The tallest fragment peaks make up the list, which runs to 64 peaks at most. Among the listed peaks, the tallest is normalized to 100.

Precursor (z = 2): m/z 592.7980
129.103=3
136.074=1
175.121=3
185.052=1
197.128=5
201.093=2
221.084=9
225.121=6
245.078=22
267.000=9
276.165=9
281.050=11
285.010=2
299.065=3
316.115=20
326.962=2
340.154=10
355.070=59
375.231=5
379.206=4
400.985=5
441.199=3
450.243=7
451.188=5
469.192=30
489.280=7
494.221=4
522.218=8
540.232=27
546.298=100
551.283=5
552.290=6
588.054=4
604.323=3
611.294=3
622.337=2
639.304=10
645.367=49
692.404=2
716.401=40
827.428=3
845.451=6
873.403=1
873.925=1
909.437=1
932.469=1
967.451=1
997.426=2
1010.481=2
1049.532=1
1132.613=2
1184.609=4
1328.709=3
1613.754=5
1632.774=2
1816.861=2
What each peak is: 175.121 y1 | 276.165 y2 | 375.231 y3 | 489.280 y4 | 546.298 y5 | 645.367 y6 | 716.401 y7 | 845.451 y8 | 225.121 b2 | 340.154 b3 | 469.192 b4 | 540.232 b5 | 639.304 b6 | 909.437 b9 | 1010.481 b10 | 827.428 y8-H2O | 451.188 b4-H2O | 522.218 b5-H2O | 197.128 a2 | 441.199 a4 | 245.078 int. DE | 316.115 int. DEA
Possible identities:
1. (pyro)-QLDEAVGNVTR: 0.99
Mods: cyclisation to pyroglutamate on the N-terminus
Elemental formula: C49H81N15O19
Calculated mass: 1183.5833 Da
Explained intensity: 68%
Residues the ladder does not order: Q1-L2

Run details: Derived from Sus scrofa domesticus. Conditions of this sample: material: spermatozoa. The sample was digested using trypsin. The mass spectrometer was TripleTOF 5600.